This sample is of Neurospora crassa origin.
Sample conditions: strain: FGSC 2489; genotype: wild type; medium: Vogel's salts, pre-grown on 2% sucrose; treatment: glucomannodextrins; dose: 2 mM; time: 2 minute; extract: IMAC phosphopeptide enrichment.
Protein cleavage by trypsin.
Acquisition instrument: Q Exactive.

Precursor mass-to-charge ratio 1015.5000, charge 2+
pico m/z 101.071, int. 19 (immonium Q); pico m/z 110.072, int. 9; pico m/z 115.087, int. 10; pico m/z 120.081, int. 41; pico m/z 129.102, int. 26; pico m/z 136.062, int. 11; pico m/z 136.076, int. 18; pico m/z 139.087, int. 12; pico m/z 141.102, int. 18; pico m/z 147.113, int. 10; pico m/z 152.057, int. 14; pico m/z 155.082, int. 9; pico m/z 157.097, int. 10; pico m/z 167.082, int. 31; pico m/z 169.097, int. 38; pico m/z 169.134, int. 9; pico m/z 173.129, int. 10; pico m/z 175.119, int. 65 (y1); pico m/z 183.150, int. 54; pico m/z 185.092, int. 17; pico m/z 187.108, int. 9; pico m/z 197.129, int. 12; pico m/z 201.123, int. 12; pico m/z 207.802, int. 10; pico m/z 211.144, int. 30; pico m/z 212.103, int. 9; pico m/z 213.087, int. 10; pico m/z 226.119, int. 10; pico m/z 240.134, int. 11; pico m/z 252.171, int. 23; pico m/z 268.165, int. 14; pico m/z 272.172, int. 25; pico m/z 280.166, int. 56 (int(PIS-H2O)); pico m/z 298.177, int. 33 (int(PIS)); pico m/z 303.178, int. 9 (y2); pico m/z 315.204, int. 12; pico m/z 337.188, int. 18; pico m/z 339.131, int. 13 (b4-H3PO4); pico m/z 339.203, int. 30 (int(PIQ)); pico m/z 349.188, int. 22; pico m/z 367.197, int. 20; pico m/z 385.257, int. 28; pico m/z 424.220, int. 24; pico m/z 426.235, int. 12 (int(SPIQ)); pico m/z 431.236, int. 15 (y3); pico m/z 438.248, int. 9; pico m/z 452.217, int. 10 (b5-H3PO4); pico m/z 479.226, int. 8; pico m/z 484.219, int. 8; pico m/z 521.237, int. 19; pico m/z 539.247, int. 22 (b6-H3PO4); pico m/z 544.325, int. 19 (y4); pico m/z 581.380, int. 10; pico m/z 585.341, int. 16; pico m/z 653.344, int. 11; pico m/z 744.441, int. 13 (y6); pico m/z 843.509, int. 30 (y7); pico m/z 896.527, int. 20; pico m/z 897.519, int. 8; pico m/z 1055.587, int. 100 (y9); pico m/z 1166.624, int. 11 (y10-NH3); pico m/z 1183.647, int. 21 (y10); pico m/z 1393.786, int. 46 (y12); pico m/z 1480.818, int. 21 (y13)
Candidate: DGS[Phospho]PISPIQPDVTVLQQR (confidence 95%)
Chemical formula: C84H141N24O32P | Theoretical neutral mass: 2028.9881 Da | Backbone bonds with an ion: 10 of 17 | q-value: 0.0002 | Protein: Two-component system protein A (hcp-1, Q7RZ05) | Position in protein: 625-642 | Protein's organism: Neurospora crassa | Precursor neutral mass: 2028.985 Da | Stretches of unproven order: D1-I5, P7-I8, P10-D11, T13-V14